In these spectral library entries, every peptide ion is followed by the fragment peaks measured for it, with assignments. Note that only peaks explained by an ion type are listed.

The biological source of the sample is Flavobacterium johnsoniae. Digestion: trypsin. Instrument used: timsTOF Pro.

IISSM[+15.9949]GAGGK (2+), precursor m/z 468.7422
261.155	3	y3
389.213	3	y5
472.252	3	y6-CH4SO
559.284	2	y7-CH4SO
605.263	3	y7-H2O
623.282	9	y7
646.316	47	y8-CH4SO
710.315	100	y8
759.396	10	y9-CH4SO
805.385	2	y9-H2O
823.394	17	y9
Assignment confidence: firm, 99%

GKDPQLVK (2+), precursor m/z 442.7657
226.118	7	int. PQ
283.139	9	b3-H2O
301.149	11	b3
339.204	12	int. PQL
359.262	5	y3
454.230	19	int. DPQL
470.300	5	y4-NH3
487.328	6	y4
526.264	10	b5
584.378	100	y5
639.352	14	b6
681.395	5	y6-H2O
699.402	53	y6
738.406	14	b7
884.520	22	parent
Assignment confidence: firm, 99%

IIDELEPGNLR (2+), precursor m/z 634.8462
199.181	2	a2
227.178	2	b2
229.118	2	int. ID
243.133	2	int. EL
245.077	6	int. DE
342.203	11	b3
358.161	16	int. IDE
382.209	2	int. PGNL
453.236	2	b4-H2O
459.267	5	y4
471.245	26	b4
487.205	4	int. DELE
539.291	6	y5-NH3
556.321	100	y5
566.315	2	b5-H2O
584.323	4	b5
667.359	4	y6-H2O
685.363	58	y6
713.372	6	b6
798.446	36	y7
909.476	3	y8-H2O
927.494	20	y8
1024.506	2	y9-H2O
1025.497	5	y9-NH3
1042.515	83	y9
1155.598	8	y10
1268.680	6	parent
Assignment confidence: firm, 99%